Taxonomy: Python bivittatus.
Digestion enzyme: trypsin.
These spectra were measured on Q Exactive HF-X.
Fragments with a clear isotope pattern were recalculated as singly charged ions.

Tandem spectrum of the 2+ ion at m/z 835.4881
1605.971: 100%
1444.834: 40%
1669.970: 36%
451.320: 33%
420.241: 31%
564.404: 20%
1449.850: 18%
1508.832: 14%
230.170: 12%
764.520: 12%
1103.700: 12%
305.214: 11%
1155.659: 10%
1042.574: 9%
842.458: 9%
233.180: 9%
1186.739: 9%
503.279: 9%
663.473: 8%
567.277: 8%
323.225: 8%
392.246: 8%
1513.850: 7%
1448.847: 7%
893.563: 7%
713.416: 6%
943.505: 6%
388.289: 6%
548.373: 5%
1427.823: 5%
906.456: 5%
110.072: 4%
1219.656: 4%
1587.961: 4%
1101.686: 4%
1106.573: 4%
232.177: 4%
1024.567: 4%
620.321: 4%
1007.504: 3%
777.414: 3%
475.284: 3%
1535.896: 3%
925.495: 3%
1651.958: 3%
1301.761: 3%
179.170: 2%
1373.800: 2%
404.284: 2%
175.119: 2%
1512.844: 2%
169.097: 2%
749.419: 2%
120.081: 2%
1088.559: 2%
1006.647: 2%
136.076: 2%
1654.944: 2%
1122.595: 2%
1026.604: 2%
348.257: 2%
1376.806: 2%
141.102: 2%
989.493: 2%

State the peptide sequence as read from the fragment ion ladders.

Precursor m/z = 835.4881, charge = 2+, neutral mass = 1668.962 Da.

y ions read from the C-terminal end; the starting point is water plus a proton (19.018):
y1 451.320: +432.302 = K(+304.21)
y2 564.404: +113.084 = L/I
y3 663.473: +99.069 = V
y4 764.520: +101.047 = T
y5 893.563: +129.043 = E
y6 1006.647: +113.084 = L/I
y7 1103.700: +97.053 = P
From the final y ion to the whole peptide (MH+): 566.27 = possibly D + M(+15.99), or M + M, after taking off the terminal +304.21

The b ions, taken from the N-terminus, build up from a proton (1.007):
b1 420.241: +419.234 = D with the terminal +304.21
b2 567.277: +147.036 = M(+15.99)
b4 777.414: +210.137 = possibly L/I + P
b5 906.456: +129.042 = E
b6 1007.504: +101.048 = T
b7 1106.573: +99.069 = V
b8 1219.656: +113.083 = L/I
From the end of the b ladder to the whole peptide (MH+, less water): 432.30 = K(+304.21)

The matching peptide is [TMTpro]-DM[Oxidation]PLETVIK[TMTpro]; 1668.962 Da is its calculated mass. These steps cannot tell L from I.

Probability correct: 99%
Marked peaks: {"305.214": "cleaved tag", "392.246": "a1", "420.241": "b1", "451.320": "y1", "503.279": "b2-64", "564.404": "y2", "567.277": "b2", "663.473": "y3", "713.416": "b4-64", "749.419": "a4", "764.520": "y4", "777.414": "b4", "842.458": "b5-64", "893.563": "y5", "906.456": "b5", "943.505": "b6-64", "989.493": "b6-18", "1006.647": "y6", "1007.504": "b6", "1042.574": "b7-64", "1088.559": "b7-18", "1103.700": "y7", "1106.573": "b7", "1155.659": "b8-64", "1186.739": "y8-64", "1219.656": "b8", "1669.970": "p"}